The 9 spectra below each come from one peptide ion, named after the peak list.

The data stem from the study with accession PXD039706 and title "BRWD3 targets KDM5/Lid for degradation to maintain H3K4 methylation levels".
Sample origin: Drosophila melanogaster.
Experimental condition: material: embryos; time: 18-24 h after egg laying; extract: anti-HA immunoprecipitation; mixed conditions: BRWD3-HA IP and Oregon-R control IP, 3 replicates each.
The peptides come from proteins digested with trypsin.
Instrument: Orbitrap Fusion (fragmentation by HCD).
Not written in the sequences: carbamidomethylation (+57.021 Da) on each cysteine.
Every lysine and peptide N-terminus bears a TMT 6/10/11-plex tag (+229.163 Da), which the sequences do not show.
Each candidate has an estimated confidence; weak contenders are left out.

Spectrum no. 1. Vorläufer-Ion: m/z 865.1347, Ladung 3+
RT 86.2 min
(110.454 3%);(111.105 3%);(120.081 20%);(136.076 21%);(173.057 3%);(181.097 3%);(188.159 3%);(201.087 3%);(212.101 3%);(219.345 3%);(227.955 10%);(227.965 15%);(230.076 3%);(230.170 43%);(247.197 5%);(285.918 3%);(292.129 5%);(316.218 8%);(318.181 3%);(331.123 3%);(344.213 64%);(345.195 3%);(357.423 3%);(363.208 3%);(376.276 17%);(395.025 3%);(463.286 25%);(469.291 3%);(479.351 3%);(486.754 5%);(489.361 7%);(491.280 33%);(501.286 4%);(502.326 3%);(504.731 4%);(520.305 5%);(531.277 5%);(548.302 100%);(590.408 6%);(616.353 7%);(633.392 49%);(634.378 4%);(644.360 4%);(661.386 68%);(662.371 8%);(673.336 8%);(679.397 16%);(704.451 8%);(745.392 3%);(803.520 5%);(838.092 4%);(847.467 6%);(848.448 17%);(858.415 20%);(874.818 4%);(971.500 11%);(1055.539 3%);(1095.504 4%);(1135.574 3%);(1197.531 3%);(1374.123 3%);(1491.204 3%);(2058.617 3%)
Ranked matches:
* DGVGDGQLYQVVNSEVNTLK (confidence 99%)
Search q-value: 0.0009
Observed mass: 2592.382 Da
Fragment assignments: {"y1": 376.276, "y2": 489.361, "y3": 590.408, "y4": 704.451, "y5": 803.520, "b1": 345.195, "b3": 501.286, "b5": 673.336, "b7": 858.415, "b8": 971.500, "y4-NH3²⁺": 344.213, "internal GDG": 230.076, "internal NSE": 331.123, "immonium Y": 136.076, "cleaved tag": 230.170}

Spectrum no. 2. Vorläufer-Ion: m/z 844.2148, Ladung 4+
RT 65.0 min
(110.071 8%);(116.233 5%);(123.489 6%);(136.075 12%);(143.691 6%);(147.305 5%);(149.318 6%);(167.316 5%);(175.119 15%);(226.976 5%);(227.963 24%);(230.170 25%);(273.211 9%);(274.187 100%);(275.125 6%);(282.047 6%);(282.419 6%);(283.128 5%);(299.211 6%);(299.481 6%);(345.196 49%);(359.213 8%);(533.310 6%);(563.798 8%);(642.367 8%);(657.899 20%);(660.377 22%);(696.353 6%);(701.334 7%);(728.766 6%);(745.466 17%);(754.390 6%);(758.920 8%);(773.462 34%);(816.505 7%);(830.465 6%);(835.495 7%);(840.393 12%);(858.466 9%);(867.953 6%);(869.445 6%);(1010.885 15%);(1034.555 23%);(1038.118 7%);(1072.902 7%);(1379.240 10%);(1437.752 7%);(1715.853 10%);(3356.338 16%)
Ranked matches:
* DPPEGDVIRPSNVEPIDVKPTVTADVR (confidence 90%)
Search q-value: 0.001
Observed mass: 3372.830 Da
Fragment assignments: {"y1": 175.119, "y2": 274.187, "y8": 858.466, "y10²⁺": 657.899, "b1": 345.196, "b6": 840.393, "b14²⁺": 867.953, "cleaved tag": 230.170}

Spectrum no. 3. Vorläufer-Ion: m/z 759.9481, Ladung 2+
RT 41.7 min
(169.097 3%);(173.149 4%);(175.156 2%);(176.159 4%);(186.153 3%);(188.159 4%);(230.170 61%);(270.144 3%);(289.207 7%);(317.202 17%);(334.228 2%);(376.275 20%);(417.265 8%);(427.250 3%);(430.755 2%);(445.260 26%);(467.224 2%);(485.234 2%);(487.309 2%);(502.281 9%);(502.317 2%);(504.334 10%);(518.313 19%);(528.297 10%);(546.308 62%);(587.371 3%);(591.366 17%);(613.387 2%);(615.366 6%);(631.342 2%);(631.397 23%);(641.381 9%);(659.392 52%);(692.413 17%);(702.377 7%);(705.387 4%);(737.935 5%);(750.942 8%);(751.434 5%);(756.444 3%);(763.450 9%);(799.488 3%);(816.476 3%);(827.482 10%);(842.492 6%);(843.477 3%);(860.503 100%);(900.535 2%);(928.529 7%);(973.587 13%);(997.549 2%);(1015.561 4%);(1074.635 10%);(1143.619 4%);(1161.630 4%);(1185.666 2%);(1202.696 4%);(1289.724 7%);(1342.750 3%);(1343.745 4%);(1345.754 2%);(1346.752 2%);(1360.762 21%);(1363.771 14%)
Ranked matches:
* SQTLPATSQK (confidence 99%)
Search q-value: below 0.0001
Observed mass: 1517.882 Da
Fragment assignments: {"y1": 376.275, "y2": 504.334, "y3": 591.366, "y4": 692.413, "y5": 763.450, "y6": 860.503, "y6²⁺": 430.755, "y7": 973.587, "y8": 1074.635, "y9": 1202.696, "b1": 317.202, "b2": 445.260, "b3": 546.308, "b4": 659.392, "b5": 756.444, "b6": 827.482, "b7": 928.529, "b8": 1015.561, "b9": 1143.619, "y2-NH3": 487.309, "y6-H2O": 842.492, "y6-NH3": 843.477, "y9-NH3": 1185.666, "b2-H2O": 427.250, "b3-H2O": 528.297, "b4-H2O": 641.381, "b8-H2O": 997.549, "a1": 289.207, "a2": 417.265, "a3": 518.313, "a4": 631.397, "a6": 799.488, "a7": 900.535, "parent-H2O²⁺": 750.942, "parent-NH3²⁺": 751.434, "internal PA": 169.097, "internal PAT": 270.144, "internal PATSQ": 485.234, "cleaved tag": 230.170}

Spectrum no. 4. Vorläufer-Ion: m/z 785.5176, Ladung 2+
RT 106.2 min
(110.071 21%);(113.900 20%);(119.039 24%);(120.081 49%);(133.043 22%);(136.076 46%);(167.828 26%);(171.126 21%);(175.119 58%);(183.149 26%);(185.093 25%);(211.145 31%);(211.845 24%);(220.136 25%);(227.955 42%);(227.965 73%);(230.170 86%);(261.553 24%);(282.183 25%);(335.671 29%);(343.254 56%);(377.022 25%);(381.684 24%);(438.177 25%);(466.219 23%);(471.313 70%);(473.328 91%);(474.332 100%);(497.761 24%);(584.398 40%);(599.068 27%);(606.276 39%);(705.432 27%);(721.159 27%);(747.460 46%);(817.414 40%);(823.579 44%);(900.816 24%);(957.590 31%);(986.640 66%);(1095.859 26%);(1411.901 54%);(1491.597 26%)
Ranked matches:
* LQIYPIVLLLR (confidence 99%)
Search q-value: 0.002
Observed mass: 1569.021 Da
Fragment assignments: {"y1": 175.119, "y7": 823.579, "y8": 986.640, "b1": 343.254, "b2": 471.313, "b3": 584.398, "b4": 747.460, "b6": 957.590, "immonium Y": 136.076, "cleaved tag": 230.170}

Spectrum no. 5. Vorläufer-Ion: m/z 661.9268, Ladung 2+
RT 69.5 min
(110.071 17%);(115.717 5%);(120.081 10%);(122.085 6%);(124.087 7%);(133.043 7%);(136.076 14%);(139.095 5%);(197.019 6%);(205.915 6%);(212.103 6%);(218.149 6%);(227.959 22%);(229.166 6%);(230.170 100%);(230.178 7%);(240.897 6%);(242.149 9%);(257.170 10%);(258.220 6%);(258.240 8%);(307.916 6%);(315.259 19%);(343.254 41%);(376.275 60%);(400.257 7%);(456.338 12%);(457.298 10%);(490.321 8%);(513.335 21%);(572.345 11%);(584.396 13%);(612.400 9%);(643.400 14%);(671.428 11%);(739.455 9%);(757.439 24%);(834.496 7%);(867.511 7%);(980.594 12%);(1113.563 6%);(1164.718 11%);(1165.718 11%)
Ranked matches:
* LIQSYIK (confidence 99%)
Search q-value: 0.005
Observed mass: 1321.839 Da
Fragment assignments: {"y1": 376.275, "y4": 739.455, "y5": 867.511, "y6": 980.594, "b1": 343.254, "b2": 456.338, "b3": 584.396, "b4": 671.428, "b5": 834.496, "a1": 315.259, "immonium Y": 136.076, "cleaved tag": 230.170}

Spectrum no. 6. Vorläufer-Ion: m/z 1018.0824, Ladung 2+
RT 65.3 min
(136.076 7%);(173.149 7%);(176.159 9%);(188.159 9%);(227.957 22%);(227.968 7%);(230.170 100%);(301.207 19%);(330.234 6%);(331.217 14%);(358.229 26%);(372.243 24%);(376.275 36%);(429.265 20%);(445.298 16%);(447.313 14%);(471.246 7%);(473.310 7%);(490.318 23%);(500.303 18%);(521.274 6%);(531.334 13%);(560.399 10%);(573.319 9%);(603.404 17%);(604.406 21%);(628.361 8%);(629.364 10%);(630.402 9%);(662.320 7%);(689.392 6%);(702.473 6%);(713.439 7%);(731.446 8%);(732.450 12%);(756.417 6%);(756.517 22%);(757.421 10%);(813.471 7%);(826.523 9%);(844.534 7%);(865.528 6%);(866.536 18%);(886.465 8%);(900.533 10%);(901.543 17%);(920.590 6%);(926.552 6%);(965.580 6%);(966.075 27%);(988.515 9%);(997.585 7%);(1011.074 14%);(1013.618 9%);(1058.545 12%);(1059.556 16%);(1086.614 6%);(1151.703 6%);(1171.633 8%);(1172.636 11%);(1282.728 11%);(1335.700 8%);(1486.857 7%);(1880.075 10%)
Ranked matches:
* QAAQQETAIYVLNK (confidence 99%)
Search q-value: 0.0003
Observed mass: 2034.150 Da
Fragment assignments: {"y1": 376.275, "y2": 490.318, "y3": 603.404, "y4": 702.473, "y5": 865.528, "b1": 358.229, "b2": 429.265, "b3": 500.303, "b4": 628.361, "b5": 756.417, "a1": 330.234, "immonium Y": 136.076, "cleaved tag": 230.170}

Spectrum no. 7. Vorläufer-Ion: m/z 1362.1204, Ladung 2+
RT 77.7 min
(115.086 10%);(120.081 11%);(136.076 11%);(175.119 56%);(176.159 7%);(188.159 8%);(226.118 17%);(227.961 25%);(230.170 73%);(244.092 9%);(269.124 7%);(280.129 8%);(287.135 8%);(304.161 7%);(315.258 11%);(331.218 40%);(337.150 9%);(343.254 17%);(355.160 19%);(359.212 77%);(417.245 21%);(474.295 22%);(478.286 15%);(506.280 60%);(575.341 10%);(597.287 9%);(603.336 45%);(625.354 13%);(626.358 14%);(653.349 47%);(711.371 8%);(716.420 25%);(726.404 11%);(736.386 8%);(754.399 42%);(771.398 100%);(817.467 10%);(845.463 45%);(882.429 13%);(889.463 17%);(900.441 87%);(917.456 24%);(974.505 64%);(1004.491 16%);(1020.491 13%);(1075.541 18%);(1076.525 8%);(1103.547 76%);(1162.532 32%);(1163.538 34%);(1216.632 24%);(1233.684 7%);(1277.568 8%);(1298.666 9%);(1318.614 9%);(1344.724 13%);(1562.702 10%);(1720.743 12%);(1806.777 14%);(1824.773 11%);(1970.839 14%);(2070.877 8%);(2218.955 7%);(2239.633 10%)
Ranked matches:
* EFFTYSANEQDFDEPQELER (confidence 99%)
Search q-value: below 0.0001
Observed mass: 2722.226 Da
Fragment assignments: {"y1": 175.119, "y2": 304.161, "y3": 417.245, "y6": 771.398, "y7": 900.441, "y9": 1162.532, "y10": 1277.568, "y15": 1806.777, "y17": 2070.877, "b1": 359.212, "b2": 506.280, "b3": 653.349, "b4": 754.399, "b5": 917.456, "b6": 1004.491, "b9": 1318.614, "y2-NH3": 287.135, "y7-H2O": 882.429, "b4-H2O": 736.386, "a1": 331.218, "a2": 478.286, "a3": 625.354, "a4": 726.404, "a5": 889.463, "internal PQ": 226.118, "internal NE": 244.092, "internal EPQ-H2O": 337.150, "internal EPQ": 355.160, "internal PQELE": 597.287, "immonium F": 120.081, "immonium Y": 136.076, "cleaved tag": 230.170, "y9 M+1": 1163.538}

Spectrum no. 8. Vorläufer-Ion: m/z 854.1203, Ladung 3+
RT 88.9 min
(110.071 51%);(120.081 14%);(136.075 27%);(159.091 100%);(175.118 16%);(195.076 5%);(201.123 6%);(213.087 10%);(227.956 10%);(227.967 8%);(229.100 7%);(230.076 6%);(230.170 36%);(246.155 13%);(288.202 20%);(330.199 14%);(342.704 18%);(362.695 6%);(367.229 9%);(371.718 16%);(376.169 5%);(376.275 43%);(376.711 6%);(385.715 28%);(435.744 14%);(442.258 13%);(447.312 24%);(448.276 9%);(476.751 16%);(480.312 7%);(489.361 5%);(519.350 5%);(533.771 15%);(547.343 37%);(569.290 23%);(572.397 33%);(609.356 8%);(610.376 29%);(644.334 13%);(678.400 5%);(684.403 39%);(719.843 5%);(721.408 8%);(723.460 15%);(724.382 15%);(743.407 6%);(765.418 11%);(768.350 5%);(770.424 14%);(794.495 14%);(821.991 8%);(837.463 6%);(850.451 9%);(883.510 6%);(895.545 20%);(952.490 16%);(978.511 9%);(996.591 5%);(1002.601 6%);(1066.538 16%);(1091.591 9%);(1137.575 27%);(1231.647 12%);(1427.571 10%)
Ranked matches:
* HIEDLDNAWDNITALYAK (confidence 99%)
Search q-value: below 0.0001
Observed mass: 2559.339 Da
Fragment assignments: {"y1": 376.275, "y2": 447.312, "y3": 610.376, "y4": 723.460, "y5": 794.495, "y6": 895.545, "y6²⁺": 448.276, "b1": 367.229, "b2": 480.312, "b3": 609.356, "b4": 724.382, "b4²⁺": 362.695, "b5": 837.463, "b6": 952.490, "b6²⁺": 476.751, "b7": 1066.538, "b7²⁺": 533.771, "b8": 1137.575, "b8²⁺": 569.290, "b10²⁺": 719.843, "b11-NH3²⁺": 768.350, "internal DN": 230.076, "immonium H": 110.071, "immonium Y": 136.075, "immonium W": 159.091, "cleaved tag": 230.170}

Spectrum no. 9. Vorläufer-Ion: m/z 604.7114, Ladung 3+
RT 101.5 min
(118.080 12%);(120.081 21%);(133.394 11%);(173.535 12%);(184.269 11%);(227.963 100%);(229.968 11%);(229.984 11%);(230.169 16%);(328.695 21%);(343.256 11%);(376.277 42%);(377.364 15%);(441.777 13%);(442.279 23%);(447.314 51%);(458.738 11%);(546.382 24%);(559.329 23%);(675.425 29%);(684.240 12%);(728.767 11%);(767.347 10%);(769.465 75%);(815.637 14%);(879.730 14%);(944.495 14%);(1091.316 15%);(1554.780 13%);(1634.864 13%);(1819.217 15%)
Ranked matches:
* DLTPIIAALEVAK (confidence 99%)
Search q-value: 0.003
Observed mass: 1811.112 Da
Fragment assignments: {"y1": 376.277, "y2": 447.314, "y3": 546.382, "y4": 675.425, "b3": 559.329, "b5": 769.465, "cleaved tag": 230.169}